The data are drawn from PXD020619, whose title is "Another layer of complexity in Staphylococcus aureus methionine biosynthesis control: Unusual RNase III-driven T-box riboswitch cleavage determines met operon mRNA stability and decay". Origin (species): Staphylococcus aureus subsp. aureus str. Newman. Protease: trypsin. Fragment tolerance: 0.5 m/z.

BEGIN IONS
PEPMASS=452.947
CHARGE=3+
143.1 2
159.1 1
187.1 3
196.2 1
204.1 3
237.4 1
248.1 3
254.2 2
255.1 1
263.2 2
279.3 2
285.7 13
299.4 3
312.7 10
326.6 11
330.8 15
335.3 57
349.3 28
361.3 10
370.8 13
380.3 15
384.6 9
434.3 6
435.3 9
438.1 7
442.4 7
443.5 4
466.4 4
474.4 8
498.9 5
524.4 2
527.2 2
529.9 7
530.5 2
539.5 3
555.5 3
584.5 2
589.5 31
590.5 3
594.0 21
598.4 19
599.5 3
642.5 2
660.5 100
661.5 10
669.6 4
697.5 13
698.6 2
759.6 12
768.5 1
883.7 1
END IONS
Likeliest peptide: [+57.0215]-LKWLVADLLTK (confidence 80%)
Precursor neutral mass: 1355.819 Da
Assigned peaks: y(6)+ 660.5 | y(5)+ 589.5 | b(5)++ 349.3 | y(10)++ 594.0 | b(4)+ 598.4 | y(6)++ 330.8 | y(7)++ 380.3 | b(5)+ 697.5 | y(7)+ 759.6 | y(3)+ 361.3 | y(6)+ isotope 661.5 | b(6)++ 384.6 | y(4)+ 474.4 | b(7)++ 442.4 | y(9)++ 529.9 | b(8)++ 498.9 | y(5)+ isotope 590.5 | b(9)++ 555.5 | b(4)+ isotope 599.5 | b(2)+ 299.4 | y(2)+ 248.1 | b(5)+ isotope 698.6